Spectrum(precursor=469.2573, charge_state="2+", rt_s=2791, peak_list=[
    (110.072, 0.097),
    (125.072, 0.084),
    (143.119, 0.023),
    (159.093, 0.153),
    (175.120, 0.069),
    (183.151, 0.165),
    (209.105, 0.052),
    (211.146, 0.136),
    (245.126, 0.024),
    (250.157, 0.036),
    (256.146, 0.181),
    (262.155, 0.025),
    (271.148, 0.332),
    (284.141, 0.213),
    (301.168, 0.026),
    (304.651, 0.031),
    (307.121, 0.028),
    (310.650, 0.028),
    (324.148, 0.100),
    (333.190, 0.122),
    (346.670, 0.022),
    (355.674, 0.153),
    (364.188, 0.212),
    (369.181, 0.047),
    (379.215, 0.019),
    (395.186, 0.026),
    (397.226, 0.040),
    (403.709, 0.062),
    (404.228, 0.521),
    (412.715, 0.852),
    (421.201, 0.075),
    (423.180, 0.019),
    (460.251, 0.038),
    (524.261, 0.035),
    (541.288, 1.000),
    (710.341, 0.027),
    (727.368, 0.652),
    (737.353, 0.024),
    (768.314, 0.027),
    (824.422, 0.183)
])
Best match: LPWHAASR
How sure: firm, 99%
PTMs: none
Calculated mass: 936.4930 Da
Precursor error: +7.5 ppm
Share of listed intensity explained: 93%
Protein match: Thyrotropin-releasing hormone-degrading ectoenzyme (TRHDE, Q9UKU6)
Position in protein: 797-804
Order not shown by the fragments: none
Peak identities: y1 +R at 175.120 | y2 +S at 262.155 | y3 +A at 333.190 | y4 +A at 404.228 | y5 +H at 541.288 | y5(2+) at 271.148 | y6 +W at 727.368 | y6(2+) at 364.188 | y7 +P at 824.422 | y7(2+) at 412.715 | b2 +LP at 211.146 | b3 +W at 397.226 | y2-NH3 at 245.126 | y5-NH3 at 524.261 | y6-NH3 at 710.341 | y6-NH3(2+) at 355.674 | y7-H2O(2+) at 403.709 | b3-H2O at 379.215 | a2 at 183.151 | precursor-H2O(2+) at 460.251 | internal-HA at 209.105 | internal-PW-CO at 256.146 | internal-PW at 284.141 | internal-WH at 324.148 | internal-WHA at 395.186 | internal-PWH at 421.201 | imm H at 110.072 | imm W at 159.093

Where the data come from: Organism: Homo sapiens. The experiment used HCD for fragmentation.